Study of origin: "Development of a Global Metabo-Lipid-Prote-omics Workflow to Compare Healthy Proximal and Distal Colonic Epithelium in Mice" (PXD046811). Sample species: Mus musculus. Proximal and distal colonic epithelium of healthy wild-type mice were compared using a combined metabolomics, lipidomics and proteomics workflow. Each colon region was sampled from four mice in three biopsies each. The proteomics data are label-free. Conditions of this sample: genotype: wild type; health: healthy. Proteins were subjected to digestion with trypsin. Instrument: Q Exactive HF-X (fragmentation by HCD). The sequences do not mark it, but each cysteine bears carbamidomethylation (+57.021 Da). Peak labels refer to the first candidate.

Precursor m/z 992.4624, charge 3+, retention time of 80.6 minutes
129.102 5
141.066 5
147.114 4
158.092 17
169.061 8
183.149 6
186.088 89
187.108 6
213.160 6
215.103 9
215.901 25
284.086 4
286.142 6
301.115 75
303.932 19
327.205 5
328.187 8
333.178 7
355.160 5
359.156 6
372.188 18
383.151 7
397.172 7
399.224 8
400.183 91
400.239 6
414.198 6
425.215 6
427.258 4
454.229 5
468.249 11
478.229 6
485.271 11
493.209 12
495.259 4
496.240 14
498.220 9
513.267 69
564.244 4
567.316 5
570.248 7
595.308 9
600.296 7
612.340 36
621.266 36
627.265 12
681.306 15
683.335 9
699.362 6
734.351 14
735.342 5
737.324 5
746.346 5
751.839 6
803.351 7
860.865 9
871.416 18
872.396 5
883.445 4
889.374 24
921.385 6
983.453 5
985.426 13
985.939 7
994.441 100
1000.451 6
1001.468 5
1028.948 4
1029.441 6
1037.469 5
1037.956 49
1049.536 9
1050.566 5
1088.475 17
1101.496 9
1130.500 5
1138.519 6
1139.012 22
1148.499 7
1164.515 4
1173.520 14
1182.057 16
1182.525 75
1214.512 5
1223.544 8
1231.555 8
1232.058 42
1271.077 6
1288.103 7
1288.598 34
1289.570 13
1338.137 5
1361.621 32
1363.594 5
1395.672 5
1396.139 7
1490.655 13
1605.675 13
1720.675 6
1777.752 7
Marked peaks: 129.102 -> y1-H2O+; 147.114 -> y1+; 158.092 -> a2+; 169.061 -> b2-NH3+; 186.088 -> b2+; 187.108 -> internal-VS; 213.160 -> internal-VL; 215.103 -> internal-DV; 284.086 -> b3-NH3+; 286.142 -> internal-ADV; 301.115 -> b3+; 328.187 -> internal-DVL; 333.178 -> y3+; 372.188 -> a4+; 383.151 -> b4-NH3+; 399.224 -> internal-ADVL; 400.183 -> b4+; 427.258 -> internal-DVLV; 485.271 -> a5+; 493.209 -> y4+; 495.259 -> b5-H2O+; 496.240 -> b5-NH3+; 498.220 -> internal-PLGN[+0.9840]D; 513.267 -> b5+; 564.244 -> y5+; 595.308 -> b6-NH3+; 612.340 -> b6+; 621.266 -> y6+; 627.265 -> internal-PLGN[+0.9840]DE; 681.306 -> y12++; 699.362 -> b7+; 734.351 -> y7+; 737.324 -> y13-NH3++; 803.351 -> y14++; 860.865 -> y15++; 871.416 -> y8+; 883.445 -> b9-H2O+; 889.374 -> y16++; 985.426 -> y18-H2O++; 985.939 -> y18-NH3++; 994.441 -> y18++; 1000.451 -> y9+; 1028.948 -> y19-H2O++; 1029.441 -> y19-NH3++; 1037.956 -> y19++; 1088.475 -> y20++; 1101.496 -> y10+; 1130.500 -> y21-NH3++; 1139.012 -> y21++; 1173.520 -> y22-H2O++; 1182.525 -> y22++; 1223.544 -> y23-NH3++; 1232.058 -> y23++; 1288.598 -> y24++; 1338.137 -> y25++; 1361.621 -> y12+; 1490.655 -> y13+; 1605.675 -> y14+; 1777.752 -> y16+
Top candidate: NADVLVSTTSPLGN[+0.9840]DEPYTEHIGACGEK (0.98)
Mods: deamidation on N14
Elemental formula: C125H195N33O49S
Calculated monoisotopic mass: 2974.3502 Da
Share of listed intensity explained: 80%
Bonds covered: 23 of 27
Species: Mus musculus
Neutral mass: 2974.365 Da
Order taken from the database: N1-A2, P11-L12, P17-Y18, G26-E27